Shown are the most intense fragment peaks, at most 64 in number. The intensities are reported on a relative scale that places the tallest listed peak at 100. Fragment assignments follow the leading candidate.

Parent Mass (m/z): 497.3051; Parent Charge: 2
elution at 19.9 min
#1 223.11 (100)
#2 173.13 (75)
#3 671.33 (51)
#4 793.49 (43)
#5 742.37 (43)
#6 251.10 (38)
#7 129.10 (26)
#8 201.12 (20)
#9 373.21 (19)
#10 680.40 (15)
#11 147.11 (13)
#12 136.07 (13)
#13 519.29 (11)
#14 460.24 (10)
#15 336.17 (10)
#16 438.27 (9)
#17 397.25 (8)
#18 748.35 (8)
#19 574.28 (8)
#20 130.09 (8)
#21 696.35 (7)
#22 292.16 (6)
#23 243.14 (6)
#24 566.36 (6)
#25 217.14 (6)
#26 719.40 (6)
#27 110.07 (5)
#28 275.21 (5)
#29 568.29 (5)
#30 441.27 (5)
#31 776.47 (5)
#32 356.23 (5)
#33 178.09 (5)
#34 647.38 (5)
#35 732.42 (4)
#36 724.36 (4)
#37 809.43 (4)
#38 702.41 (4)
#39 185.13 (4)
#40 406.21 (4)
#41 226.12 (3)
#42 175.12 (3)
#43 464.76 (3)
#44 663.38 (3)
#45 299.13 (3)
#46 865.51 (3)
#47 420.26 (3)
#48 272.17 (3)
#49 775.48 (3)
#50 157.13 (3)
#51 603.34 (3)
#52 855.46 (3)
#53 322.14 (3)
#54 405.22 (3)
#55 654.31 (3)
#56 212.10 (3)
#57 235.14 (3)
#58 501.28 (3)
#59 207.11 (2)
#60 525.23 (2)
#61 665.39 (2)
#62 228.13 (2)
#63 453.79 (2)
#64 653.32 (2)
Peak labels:
- y1+ +K, 147.11
- y2+ +K, 275.21
- y3+ +Y, 438.27
- y4+ +K, 566.36
- y5+ +N, 680.40
- y6+ +L, 793.49
- y6++, 397.25
- y7++ +I, 453.79
- b2+ +SI, 201.12
- b6+, 719.40
- y1-H2O+, 129.10
- y1-NH3+, 130.09
- y3-H2O+, 420.26
- y5-NH3+, 663.38
- y6-NH3+, 776.47
- a2+, 173.13
- int. LNK, 356.23
- int. NKY, 406.21
- int. LNKY, 519.29
- imm. Y, 136.07
Sequence: SILNKYKK [0.99]
Mods: none
Monoisotopic mass: 992.6019 Da
Precursor error: -6.3 ppm
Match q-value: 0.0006
Protein match: Roadblock/LAMTOR2 domain-containing protein (Fjoh_3216, A5FEX6)
Species: Flavobacterium johnsoniae
Residues whose order the peaks leave open: none
Further peaks fit a co-eluting peptide: SYAPNSPEK (2+, m/z 496.73): b2+ 251.10, b3+ 322.14, y3+ 373.21, y4+ 460.24, y5+ 574.28, y6+ 671.33, y7+ 742.37

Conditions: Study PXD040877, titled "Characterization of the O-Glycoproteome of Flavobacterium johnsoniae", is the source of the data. In terms of species, the sample is from Flavobacterium johnsoniae UW101. Experimental condition: strain: UW101; material: soluble fraction; extract: SDS-PAGE gel bands, trypsin digest. The protein sample was treated with trypsin for digestion. Instrument: Orbitrap Fusion Lumos.